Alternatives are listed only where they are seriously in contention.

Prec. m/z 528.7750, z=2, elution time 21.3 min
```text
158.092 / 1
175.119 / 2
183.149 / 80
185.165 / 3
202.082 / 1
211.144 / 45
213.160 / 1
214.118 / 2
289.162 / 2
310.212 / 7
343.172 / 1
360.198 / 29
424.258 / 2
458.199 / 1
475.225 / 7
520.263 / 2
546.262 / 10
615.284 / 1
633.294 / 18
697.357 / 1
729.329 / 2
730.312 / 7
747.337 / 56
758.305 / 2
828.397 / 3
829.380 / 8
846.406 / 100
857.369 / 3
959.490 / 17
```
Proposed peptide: PIVNSADAGGR, 99%
Modified residues: none
Elemental formula: C43H73N15O16
Calculated mass: 1055.5360 Da
Matched intensity: 99%
Bond coverage: 9 of 10
From protein: Dihydropteroate synthase (GXM18_01145, A0ABX6J5X4)
Protein positions: 100-110
Taxon: Blautia producta
Labelled peaks: 158.092: y1-17 | 175.119: y1 | 183.149: a2 | 185.165: int. IV-28 | 202.082: int. NS | 211.144: b2 | 213.160: int. IV | 214.118: int. VN | 289.162: y3 | 310.212: b3 | 343.172: y4-17 | 360.198: y4 | 424.258: b4 | 458.199: y5-17 | 475.225: y5 | 520.263: p-17^2 | 546.262: y6 | 615.284: y7-18 | 633.294: y7 | 697.357: b7 | 729.329: y8-18 | 730.312: y8-17 | 747.337: y8 | 828.397: y9-18 | 829.380: y9-17 | 846.406: y9 | 959.490: y10

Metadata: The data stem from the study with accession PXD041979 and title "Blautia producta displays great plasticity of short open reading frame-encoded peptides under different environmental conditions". This sample is of Blautia producta ATCC 27340 = DSM 2950 origin. Sample conditions: strain: DSM 2950; genome: CP039126; material: cells; time: exponential phase; medium: YCFA; extract: low-molecular-weight fraction, basic depletion (ACN/TEAB). The digest was prepared with trypsin. Fragmentation = HCD.